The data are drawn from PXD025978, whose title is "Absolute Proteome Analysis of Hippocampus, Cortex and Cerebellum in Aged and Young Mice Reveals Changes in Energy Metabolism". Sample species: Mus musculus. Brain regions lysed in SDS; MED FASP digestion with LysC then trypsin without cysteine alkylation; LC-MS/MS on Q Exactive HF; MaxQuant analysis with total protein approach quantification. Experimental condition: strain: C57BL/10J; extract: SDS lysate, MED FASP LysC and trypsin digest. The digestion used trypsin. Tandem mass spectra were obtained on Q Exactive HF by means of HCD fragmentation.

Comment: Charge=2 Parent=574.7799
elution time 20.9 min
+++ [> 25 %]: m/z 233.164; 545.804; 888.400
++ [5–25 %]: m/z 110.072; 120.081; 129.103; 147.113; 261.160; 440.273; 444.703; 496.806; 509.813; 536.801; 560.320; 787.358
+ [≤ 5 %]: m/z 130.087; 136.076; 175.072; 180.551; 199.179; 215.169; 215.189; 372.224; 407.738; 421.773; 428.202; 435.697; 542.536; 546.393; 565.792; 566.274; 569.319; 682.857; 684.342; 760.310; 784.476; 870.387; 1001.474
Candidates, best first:
1. FLTCDEHRK	0.99
Molecular formula: C49H77N15O15S | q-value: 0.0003 | Organism: Mus musculus | Order not shown by the fragments: H7-R8
Assigned peaks:
110.072 imm. H
120.081 imm. F
129.103 y1-H2O
130.087 y1-NH3
147.113 y1
233.164 a2
261.160 b2
435.697 y7-H2O++
440.273 y3
444.703 y7++
569.319 y4
684.342 y5
787.358 y6
870.387 y7-H2O
888.400 y7
1001.474 y8